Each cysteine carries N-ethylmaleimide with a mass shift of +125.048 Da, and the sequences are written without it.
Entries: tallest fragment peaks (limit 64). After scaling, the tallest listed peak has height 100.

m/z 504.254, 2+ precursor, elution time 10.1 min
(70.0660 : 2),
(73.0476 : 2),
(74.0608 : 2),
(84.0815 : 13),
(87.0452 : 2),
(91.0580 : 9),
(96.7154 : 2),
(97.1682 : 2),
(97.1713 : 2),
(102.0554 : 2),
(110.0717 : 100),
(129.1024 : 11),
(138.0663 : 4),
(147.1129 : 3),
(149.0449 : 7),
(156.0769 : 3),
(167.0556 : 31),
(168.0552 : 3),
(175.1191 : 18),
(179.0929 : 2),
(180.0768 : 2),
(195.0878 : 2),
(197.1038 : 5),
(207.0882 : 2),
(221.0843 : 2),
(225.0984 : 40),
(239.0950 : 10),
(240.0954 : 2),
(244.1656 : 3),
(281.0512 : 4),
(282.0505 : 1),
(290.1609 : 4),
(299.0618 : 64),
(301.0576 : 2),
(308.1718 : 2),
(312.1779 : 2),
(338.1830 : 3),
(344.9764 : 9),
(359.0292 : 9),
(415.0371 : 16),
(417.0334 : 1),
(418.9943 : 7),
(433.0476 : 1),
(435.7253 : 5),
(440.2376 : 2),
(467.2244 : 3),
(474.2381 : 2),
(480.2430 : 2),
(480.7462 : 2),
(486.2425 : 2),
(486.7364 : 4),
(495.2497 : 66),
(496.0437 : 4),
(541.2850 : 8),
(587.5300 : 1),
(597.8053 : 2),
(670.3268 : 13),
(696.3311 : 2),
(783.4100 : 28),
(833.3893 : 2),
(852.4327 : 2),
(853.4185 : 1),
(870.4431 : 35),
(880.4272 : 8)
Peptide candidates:
1. HSIETQHR - secure
Molecular formula: C41H66N16O14
Intensity explained: 57%
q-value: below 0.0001
Neutral mass: 1006.493 Da
Ions assigned:
* 175.1191 = y1
* 312.1779 = y2
* 440.2376 = y3
* 541.2850 = y4
* 670.3268 = y5
* 783.4100 = y6
* 870.4431 = y7
* 435.7253 = y7^2
* 225.0984 = b2
* 338.1830 = b3
* 467.2244 = b4
* 696.3311 = b6
* 833.3893 = b7
* 852.4327 = y7-H2O
* 853.4185 = y7-NH3
* 207.0882 = b2-H2O
* 197.1038 = a2
* 495.2497 = p-H2O^2
* 74.0608 = immonium T
* 102.0554 = immonium E
* 110.0717 = immonium H

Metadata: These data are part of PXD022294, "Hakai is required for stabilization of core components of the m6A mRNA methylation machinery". Derived from Drosophila melanogaster. Sample conditions: strain: S2R+; material: cells; genotype: control knockdown (lacZ dsRNA). Enzymatic digestion was performed using trypsin. Recorded with HCD fragmentation (instrument: Q Exactive Plus).